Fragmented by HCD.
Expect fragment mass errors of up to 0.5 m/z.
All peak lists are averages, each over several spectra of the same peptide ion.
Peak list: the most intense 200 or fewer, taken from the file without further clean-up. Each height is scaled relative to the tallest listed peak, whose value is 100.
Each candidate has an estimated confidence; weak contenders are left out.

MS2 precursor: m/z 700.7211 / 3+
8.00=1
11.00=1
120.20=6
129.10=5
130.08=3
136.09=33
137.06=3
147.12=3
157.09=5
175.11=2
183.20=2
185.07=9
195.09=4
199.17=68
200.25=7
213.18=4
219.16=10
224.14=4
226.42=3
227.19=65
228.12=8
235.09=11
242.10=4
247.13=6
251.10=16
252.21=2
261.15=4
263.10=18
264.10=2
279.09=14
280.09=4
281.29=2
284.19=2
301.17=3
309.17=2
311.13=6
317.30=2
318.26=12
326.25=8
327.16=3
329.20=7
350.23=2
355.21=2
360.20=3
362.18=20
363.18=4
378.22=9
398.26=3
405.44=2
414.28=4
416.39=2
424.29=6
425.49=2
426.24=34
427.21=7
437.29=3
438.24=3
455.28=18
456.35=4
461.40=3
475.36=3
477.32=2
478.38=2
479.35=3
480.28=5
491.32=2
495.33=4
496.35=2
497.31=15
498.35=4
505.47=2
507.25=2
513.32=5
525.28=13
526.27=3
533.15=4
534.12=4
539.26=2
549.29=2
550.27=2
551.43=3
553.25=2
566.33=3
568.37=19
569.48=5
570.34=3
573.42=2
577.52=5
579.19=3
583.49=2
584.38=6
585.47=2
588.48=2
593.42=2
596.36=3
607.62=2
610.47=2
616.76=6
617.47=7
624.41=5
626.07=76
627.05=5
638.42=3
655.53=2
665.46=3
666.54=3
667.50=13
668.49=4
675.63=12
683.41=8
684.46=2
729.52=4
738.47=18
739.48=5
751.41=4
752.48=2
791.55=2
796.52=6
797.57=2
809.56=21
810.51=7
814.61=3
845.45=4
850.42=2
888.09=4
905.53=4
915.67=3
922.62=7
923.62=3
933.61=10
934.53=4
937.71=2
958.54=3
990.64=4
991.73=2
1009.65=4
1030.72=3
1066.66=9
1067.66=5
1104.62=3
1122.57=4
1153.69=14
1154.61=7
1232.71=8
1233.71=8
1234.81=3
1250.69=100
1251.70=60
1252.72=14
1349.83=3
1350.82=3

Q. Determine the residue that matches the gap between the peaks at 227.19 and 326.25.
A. Delta = 99.06; match: valine (V) (residue mass 99.07).

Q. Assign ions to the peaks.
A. y1 +K at 147.12, y2 +N at 261.15, y3 +G at 318.26, y4 +H at 455.28, y5 +L at 568.37, y6 +V at 667.50, y7 +A at 738.47, y8 +A at 809.56, y9 +L at 922.62, y10 +S at 1009.65, y11 +G at 1066.66, y12 +S at 1153.69, y13 +P at 1250.69, y13 2+ at 626.07, y14 +V at 1349.83, y14 2+ at 675.63, b2 +LL at 227.19, b3 +V at 326.25, b5 +FD at 588.48, b6 +Y at 751.41, b7 +V at 850.42, b7 2+ at 426.24, y4-H2O at 437.29, y8-H2O at 791.55, y13-H2O at 1232.71, a2 at 199.17, immonium F at 120.20, immonium Y at 136.09, y4 isotope at 456.35, y5 isotope at 569.48, y6 isotope at 668.49, y7 isotope at 739.48, b6 isotope at 752.48, y8 isotope at 810.51, y9 isotope at 923.62, y11 isotope at 1067.66, y12 isotope at 1154.61, y13 isotope at 1251.70, y14 isotope at 1350.82

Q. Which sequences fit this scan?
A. LLVFDYVPSGSLAAVLHGNK
Reliability: 99%

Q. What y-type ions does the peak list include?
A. y1, y2, y3, y4, y5, y6, y7, y8, y9, y10, y11, y12, y13 and y14.

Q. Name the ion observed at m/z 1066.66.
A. That's y11 at m/z 1066.66, in other words the last 11 residues (GSLAAVLHGNK), charge 1+.

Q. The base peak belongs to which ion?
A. m/z 1250.69, ion y13, the last 13 residues (PSGSLAAVLHGNK), charge 1+.

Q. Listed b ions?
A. b2, b3, b5, b6 and b7.